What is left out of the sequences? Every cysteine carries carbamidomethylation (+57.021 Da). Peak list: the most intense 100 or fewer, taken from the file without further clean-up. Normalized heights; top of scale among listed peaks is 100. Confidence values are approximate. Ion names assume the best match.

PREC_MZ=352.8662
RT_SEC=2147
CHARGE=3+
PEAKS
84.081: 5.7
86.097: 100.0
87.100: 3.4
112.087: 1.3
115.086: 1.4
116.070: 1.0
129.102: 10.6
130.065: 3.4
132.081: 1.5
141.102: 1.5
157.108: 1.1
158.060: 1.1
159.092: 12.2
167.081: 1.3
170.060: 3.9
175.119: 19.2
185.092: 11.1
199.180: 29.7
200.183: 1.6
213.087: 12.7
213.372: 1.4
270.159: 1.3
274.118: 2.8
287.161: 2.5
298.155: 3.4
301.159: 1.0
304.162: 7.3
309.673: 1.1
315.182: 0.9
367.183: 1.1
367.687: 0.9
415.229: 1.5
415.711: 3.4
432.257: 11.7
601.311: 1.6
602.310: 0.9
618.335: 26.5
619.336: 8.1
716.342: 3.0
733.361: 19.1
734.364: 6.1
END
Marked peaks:
ion	m/z
y1 +R	175.119
y2 +E	304.162
y3 +K	432.257
y4 +W	618.335
y4^2	309.673
y5 +D	733.361
y5^2	367.183
y6^2 +P	415.711
y1-18	157.108
y3-17	415.229
y4-17	601.311
y4-17^2	301.159
y5-17	716.342
a2	199.180
int PD-28	185.092
int PD	213.087
int WK	315.182
imm(K-17)	84.081
imm(L/I)	86.097
imm(R-17)	112.087
imm(W)	159.092
imm(L/I)+i	87.100
a2+i	200.183
y5^2+i	367.687
y4-17+i	602.310
y4+i	619.336
y5+i	734.364
First choice: LIPDWKER
Reliability: 99%
Modifications: none | Error: +0.4 ppm | Share of listed intensity explained: 89% | Backbone bonds with an ion: 6 of 7 | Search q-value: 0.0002 | Protein: Electron transfer flavoprotein-ubiquinone oxidoreductase (HYPDE_37903, N0BAF6) | Measured neutral mass: 1055.577 Da

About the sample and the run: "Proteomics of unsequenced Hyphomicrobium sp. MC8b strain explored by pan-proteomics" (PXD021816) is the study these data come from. The material is from Hyphomicrobium sp. MC8b. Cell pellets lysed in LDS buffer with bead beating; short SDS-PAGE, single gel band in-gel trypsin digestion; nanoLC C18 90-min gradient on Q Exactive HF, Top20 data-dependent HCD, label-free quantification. Experimental condition: strain: MC8b; material: cells; medium: mineral minimal medium; time: exponential phase; genome: PRJEB40967. Peptides were produced with trypsin as the protease. Note that the instrument was Q Exactive HF.